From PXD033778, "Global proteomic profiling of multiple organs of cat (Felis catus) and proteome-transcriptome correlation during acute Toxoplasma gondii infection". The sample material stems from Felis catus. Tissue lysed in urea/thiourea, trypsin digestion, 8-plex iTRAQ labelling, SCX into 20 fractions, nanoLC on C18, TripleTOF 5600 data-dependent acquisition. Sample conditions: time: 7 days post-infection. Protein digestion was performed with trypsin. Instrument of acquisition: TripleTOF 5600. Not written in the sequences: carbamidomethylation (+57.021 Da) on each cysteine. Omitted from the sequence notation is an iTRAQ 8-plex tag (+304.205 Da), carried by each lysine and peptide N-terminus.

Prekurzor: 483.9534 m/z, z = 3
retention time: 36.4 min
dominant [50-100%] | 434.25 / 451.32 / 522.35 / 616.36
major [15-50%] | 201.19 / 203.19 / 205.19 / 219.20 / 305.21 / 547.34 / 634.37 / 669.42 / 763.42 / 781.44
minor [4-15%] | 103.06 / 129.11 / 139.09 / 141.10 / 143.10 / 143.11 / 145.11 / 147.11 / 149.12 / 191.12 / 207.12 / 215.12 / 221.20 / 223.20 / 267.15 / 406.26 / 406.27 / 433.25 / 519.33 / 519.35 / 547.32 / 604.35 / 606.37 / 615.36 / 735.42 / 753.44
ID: ELSFFAK (confidence 99%)
Mods: only the fixed ones
Matched intensity: 65%
Species: Felis catus
Fragment ions: y1+ (451.32), y2+ (522.35), y3+ (669.42), b1+ (434.25), b2+ (547.34), b3+ (634.37), b4+ (781.44), b3-H2O+ (616.36), b4-H2O+ (763.42), a1+ (406.26), a3+ (606.37), a4+ (753.44)